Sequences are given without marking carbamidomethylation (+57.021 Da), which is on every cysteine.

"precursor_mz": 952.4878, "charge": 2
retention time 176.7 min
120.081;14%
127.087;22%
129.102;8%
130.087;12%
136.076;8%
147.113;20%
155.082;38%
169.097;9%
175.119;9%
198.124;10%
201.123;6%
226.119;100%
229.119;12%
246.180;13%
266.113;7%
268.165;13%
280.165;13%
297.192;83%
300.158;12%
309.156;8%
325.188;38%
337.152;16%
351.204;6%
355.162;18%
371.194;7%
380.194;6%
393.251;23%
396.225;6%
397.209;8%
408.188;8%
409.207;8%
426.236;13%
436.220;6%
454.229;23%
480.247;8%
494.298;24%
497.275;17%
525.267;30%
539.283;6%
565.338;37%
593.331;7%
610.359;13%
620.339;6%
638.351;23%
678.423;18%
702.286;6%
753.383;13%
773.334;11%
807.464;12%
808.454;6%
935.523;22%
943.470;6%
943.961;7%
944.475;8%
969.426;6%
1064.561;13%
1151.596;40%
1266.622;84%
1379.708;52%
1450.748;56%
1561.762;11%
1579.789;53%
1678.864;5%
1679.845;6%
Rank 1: GPAVEALDSEQEIATFVK
Match confidence: very high, 99%
Other contenders: -
Molecular formula: C84H134N20O30; Theoretical neutral mass: 1902.9575 Da; Precursor error: +1.9 ppm; Matched intensity: 84%; Backbone bonds with an ion: 16 of 17; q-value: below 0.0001; Species: Homo sapiens; Observed mass: 1902.961 Da; Stretches of unproven order: G1-P2
Fragment assignments:
120.081;14% <imm F>
127.087;22% <a2>
129.102;8% <y1-H2O>
130.087;12% <y1-NH3>
136.076;8% <n/a>
147.113;20% <y1>
155.082;38% <b2>
169.097;9% <int(PA)>
175.119;9% <n/a>
198.124;10% <a3>
201.123;6% <int(VE-CO)>
226.119;100% <b3>
229.119;12% <int(VE)>
246.180;13% <y2>
266.113;7% <n/a>
268.165;13% <int(PAV)>
280.165;13% <n/a>
297.192;83% <a4>
300.158;12% <int(AVE)>
309.156;8% <n/a>
325.188;38% <b4>
337.152;16% <n/a>
351.204;6% <n/a>
355.162;18% <n/a>
371.194;7% <int(QEI)>
380.194;6% <n/a>
393.251;23% <y3>
396.225;6% <n/a>
397.209;8% <int(PAVE)>
408.188;8% <n/a>
409.207;8% <n/a>
426.236;13% <a5>
436.220;6% <b5-H2O>
454.229;23% <b5>
480.247;8% <n/a>
494.298;24% <y4>
497.275;17% <a6>
525.267;30% <b6>
539.283;6% <n/a>
565.338;37% <y5>
593.331;7% <n/a>
610.359;13% <a7>
620.339;6% <b7-H2O>
638.351;23% <b7>
678.423;18% <y6>
702.286;6% <n/a>
753.383;13% <b8>
773.334;11% <n/a>
807.464;12% <y7>
808.454;6% <n/a>
935.523;22% <y8>
943.470;6% <n/a>
943.961;7% <n/a>
944.475;8% <n/a>
969.426;6% <n/a>
1064.561;13% <y9>
1151.596;40% <y10>
1266.622;84% <y11>
1379.708;52% <y12>
1450.748;56% <y13>
1561.762;11% <n/a>
1579.789;53% <y14>
1678.864;5% <y15>
1679.845;6% <n/a>

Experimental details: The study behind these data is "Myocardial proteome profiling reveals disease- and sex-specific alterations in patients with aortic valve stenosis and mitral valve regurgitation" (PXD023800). The sample analysed here came from Homo sapiens. Sample conditions: run type: pooled QC; method: Q Exactive HF-X, label-free data-dependent acquisition, unfractionated. The proteins underwent trypsin digestion. Method used for fragmentation: HCD.